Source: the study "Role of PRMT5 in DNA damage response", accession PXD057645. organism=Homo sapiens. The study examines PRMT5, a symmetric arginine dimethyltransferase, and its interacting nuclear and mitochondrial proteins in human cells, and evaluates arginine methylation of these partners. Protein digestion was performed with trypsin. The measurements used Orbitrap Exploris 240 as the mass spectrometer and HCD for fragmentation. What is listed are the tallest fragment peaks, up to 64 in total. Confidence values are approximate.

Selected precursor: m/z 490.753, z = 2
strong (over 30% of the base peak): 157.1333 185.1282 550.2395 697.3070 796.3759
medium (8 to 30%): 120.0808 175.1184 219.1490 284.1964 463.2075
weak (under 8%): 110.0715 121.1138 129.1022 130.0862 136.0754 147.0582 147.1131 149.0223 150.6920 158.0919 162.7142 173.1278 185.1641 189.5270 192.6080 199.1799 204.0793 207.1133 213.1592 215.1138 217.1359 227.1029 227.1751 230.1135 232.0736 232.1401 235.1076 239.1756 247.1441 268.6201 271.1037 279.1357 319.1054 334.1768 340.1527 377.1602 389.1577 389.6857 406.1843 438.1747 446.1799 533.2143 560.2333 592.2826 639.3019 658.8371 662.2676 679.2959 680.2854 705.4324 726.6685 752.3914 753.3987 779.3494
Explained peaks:
175.12: y1 +R
232.14: y2 +G
406.18: y3 +C[Propionamide]
463.21: y4 +G
550.24: y5 +S
697.31: y6 +F
796.38: y7 +V
185.13: b2 +AI
284.20: b3 +V
158.09: y1-NH3
215.11: y2-NH3
389.16: y3-NH3
446.18: y4-NH3
533.21: y5-NH3
679.30: y6-H2O
680.29: y6-NH3
340.15: y6-H2O++
779.35: y7-NH3
389.69: y7-H2O++
157.13: a2
185.16: internal-IV-CO
204.08: internal-GC[Propionamide]-CO
207.11: internal-FS-CO
213.16: internal-IV
219.15: internal-VF-CO
232.07: internal-GC[Propionamide]
235.11: internal-FS
247.14: internal-VF
319.11: internal-SGC[Propionamide]
334.18: internal-VFS
120.08: immonium F
Best hit: AIVFSGC[Propionamide]GR
Est. probability: 0.90
Modifications: propionamide on C7
Formula: C42H69N13O12S
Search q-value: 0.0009
Source protein: Ribonuclease P protein subunit p25 (RPP25, Q9BUL9)
Organism: Homo sapiens
Precursor neutral mass: 979.491 Da
Stretches of unproven order: A1-I2